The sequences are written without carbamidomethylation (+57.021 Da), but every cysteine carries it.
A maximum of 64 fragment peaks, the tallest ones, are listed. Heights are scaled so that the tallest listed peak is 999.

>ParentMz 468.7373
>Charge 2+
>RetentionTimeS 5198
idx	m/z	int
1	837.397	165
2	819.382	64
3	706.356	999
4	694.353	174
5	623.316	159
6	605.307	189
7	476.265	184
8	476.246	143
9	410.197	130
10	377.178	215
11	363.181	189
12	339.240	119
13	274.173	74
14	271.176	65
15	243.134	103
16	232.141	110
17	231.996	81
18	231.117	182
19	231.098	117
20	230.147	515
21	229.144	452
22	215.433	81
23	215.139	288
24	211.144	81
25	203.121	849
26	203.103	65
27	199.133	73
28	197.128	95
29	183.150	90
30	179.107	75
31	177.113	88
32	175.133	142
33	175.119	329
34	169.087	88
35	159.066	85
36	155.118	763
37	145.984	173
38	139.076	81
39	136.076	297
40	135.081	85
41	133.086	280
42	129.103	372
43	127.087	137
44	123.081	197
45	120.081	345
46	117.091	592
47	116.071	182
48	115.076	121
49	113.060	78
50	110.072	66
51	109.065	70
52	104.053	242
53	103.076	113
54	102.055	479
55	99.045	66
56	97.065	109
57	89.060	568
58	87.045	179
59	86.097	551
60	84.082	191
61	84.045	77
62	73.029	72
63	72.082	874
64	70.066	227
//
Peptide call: VMTELMGR (firm)
Formula: C38H69N11O12S2 | Calculated mass: 935.4569 Da | Precursor mass error: +3.4 ppm | Matched intensity: 39% | Cleavages seen: 7 of 7 | Protein match: Argininosuccinate lyase (argH, A0A0S4KSE4) | Location: 354-361 | Species: Candidatus Nitrospira | Order not fixed by the main ion series: none
What each peak is:
m/z 706.356: y6
m/z 72.082: V immonium
m/z 203.121: a2
m/z 86.097: L/I immonium
m/z 102.055: E immonium
m/z 175.119: y1
m/z 104.053: M immonium
m/z 605.307: y5
m/z 363.181: y3
m/z 476.265: y4
m/z 231.117: b2
m/z 837.397: y7
m/z 410.197: y7-H2O²⁺
m/z 232.141: y2
m/z 84.045: E-H2O immonium
m/z 819.382: y7-H2O

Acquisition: organism=Candidatus Nitrospira inopinata. Enzyme: trypsin. MS2 spectra: HCD, acquired on Q Exactive HF.